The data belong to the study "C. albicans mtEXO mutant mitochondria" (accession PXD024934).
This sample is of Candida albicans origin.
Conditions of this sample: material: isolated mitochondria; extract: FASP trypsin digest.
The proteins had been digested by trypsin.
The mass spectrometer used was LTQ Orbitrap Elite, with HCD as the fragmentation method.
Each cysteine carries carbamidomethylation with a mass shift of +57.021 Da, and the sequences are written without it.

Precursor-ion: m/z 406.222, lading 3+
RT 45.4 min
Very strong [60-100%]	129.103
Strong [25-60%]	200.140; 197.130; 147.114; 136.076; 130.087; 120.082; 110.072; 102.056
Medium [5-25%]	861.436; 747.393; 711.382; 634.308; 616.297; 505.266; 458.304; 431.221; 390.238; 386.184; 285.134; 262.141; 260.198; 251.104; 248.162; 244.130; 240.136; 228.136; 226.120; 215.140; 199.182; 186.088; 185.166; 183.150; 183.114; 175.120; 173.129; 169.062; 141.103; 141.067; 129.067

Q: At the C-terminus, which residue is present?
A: K = lysine.

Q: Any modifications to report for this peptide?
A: The answer is no.

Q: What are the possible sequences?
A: EIINLEDKDK
Confidence: 0.99

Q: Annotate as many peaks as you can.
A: a1 102.06, y1-H2O 129.10, y1-NH3 130.09, y1 147.11, a2 215.14, y2-H2O 244.13, y2 262.14, y3 390.24, y7^2 431.22, y4 505.27, y5-H2O 616.30, y5 634.31, y6 747.39, y7 861.44

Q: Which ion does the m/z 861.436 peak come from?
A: The signal at m/z 861.436 corresponds to y7, namely the last 7 residues (NLEDKDK), charge 1+.

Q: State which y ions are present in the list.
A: y1, y2, y3, y4, y5, y6 and y7.

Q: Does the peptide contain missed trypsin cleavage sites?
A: Cleavage was missed after K8, for a total of 1.

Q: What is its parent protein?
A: Acyl-coenzyme A oxidase (POX1-3, Q5AJD9), residues 473 to 482.